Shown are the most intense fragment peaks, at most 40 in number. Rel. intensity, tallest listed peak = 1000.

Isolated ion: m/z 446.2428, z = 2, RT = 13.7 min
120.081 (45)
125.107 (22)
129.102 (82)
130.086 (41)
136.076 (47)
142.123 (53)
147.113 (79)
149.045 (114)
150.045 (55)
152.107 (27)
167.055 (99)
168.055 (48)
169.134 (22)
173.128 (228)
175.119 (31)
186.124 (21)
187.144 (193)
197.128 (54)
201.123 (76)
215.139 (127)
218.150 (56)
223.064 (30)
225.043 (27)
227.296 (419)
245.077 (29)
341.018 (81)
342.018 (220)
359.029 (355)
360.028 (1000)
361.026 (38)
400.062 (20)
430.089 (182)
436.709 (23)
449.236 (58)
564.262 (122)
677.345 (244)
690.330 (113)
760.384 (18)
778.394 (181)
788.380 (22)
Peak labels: [(147.113, "y1"), (449.236, "y4"), (564.262, "y5"), (677.345, "y6"), (778.394, "y7"), (215.139, "b2"), (129.102, "y1-H2O"), (130.086, "y1-NH3"), (760.384, "y7-H2O"), (197.128, "b2-H2O"), (187.144, "a2")]
Sequence: LTLDSNTK (prob. 99%)
Modified residues: none | Monoisotopic mass: 890.4709 Da | Precursor error: +0.2 ppm | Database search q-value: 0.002 | Measured neutral mass: 890.471 Da

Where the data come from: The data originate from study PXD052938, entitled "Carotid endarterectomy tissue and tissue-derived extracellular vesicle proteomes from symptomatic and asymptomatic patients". The sample derives from Homo sapiens. Digestion of the proteins employed trypsin. Tandem mass spectra were obtained on Orbitrap Exploris 480 by means of HCD fragmentation.